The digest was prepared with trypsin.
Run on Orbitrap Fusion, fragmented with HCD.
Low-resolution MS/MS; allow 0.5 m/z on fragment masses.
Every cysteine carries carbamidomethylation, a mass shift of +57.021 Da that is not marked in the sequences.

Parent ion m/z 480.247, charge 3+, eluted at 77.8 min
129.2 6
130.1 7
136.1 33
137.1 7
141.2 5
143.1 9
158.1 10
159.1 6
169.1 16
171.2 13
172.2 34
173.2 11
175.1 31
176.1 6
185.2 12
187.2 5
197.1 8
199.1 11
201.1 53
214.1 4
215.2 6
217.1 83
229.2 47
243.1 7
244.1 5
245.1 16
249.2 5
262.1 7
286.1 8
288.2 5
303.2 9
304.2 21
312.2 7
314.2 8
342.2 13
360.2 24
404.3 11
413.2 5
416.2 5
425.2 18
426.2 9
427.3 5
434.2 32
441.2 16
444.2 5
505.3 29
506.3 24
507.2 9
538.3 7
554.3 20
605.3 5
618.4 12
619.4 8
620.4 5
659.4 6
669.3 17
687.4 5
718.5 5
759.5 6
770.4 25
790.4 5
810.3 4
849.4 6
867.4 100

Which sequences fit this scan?
MLDLVPTDIHER (prob. 0.99)

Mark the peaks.
158.1 y1-NH3, 175.1 y1, 217.1 a2, 245.1 b2, 286.1 y2-H2O, 304.2 y2, 342.2 b3-H2O, 360.2 b3, 425.2 y7-H2O 2+, 434.2 y7 2+, 441.2 y3, 554.3 y4, 669.3 y5 or b6, 770.4 y6 or b7, 849.4 y7-H2O, 867.4 y7

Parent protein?
Fructose-1,6-bisphosphatase, cytosolic (AB1Y20_002302, A0AB34JBB3), residues 308 to 319.